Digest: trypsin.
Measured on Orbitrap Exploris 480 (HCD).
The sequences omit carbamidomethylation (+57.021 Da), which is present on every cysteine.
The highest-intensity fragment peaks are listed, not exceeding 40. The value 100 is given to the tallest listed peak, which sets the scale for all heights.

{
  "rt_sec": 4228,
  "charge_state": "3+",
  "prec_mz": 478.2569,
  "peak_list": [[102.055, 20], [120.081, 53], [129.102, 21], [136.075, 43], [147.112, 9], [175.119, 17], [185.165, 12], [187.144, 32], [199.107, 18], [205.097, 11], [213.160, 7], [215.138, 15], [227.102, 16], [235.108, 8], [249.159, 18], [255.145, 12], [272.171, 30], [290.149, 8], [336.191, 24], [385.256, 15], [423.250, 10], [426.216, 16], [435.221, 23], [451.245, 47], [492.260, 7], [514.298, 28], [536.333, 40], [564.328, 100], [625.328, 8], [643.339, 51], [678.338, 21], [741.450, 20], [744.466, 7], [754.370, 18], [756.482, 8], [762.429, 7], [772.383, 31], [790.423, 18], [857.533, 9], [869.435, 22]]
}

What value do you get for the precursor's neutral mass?
The value is 1431.749 Da, the product of (m/z − 1.00728) and 3.

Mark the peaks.
175.12 [y1], 272.17 [y2], 385.26 [y3], 514.30 [y4], 643.34 [y5], 772.38 [y6], 869.44 [y7], 435.22 [y7^2], 451.25 [b3], 564.33 [b4], 790.42 [b6], 255.15 [y2-NH3], 625.33 [y5-H2O], 754.37 [y6-H2O], 426.22 [y7-H2O^2], 423.25 [a3], 536.33 [a4], 762.43 [a6], 199.11 [internal PE-CO], 227.10 [internal PE], 102.06 [imm(E)], 120.08 [imm(F)]

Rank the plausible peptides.
RFFLPEEEIPR
How sure: almost certain, 99%
Also possible: none found

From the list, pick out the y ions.
y1, y2, y3, y4, y5, y6 and y7.

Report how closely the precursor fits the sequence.
The m/z calculates to 478.2576, so the error is -1.5 ppm.